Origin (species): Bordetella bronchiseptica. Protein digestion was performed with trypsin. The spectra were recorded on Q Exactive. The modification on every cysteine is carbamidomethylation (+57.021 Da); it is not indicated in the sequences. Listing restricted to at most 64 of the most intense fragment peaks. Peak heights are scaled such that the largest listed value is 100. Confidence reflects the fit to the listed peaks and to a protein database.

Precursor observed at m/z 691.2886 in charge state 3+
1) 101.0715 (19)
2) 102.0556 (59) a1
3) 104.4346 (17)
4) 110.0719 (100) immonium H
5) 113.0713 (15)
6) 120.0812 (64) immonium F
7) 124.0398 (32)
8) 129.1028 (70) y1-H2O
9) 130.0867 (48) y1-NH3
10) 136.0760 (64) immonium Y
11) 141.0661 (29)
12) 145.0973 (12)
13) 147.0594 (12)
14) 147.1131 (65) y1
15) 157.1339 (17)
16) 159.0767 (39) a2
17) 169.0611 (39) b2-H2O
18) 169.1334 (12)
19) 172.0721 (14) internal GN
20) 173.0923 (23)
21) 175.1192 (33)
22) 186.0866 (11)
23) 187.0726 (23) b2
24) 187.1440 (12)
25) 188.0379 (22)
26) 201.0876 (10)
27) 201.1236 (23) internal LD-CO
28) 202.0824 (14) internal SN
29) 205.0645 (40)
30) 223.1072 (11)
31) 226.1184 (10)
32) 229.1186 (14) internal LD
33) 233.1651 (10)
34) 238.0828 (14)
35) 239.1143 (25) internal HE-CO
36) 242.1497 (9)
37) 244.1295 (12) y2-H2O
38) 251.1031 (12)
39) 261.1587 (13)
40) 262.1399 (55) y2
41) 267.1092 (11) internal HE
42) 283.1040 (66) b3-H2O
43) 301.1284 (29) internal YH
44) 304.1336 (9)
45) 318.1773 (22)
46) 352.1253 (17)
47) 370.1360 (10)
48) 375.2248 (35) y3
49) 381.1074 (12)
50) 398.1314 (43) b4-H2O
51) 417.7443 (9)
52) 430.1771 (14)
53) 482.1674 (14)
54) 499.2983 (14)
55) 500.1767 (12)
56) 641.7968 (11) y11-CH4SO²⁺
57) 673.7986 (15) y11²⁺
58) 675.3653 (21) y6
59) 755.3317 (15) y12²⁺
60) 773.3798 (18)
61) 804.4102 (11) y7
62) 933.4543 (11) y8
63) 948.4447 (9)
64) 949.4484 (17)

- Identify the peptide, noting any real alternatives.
  EGNDFYHEM[Oxidation]EESNVLDK (confidence 99%)
Probably mixed in: GM[Oxidation]VQGMDDIVGGGK, 2+, precursor 690.32. Ions: 205.0645 (b2) | 261.1587 (y3) | 304.1336 (b3) | 318.1773 (y4) | 948.4447 (y10)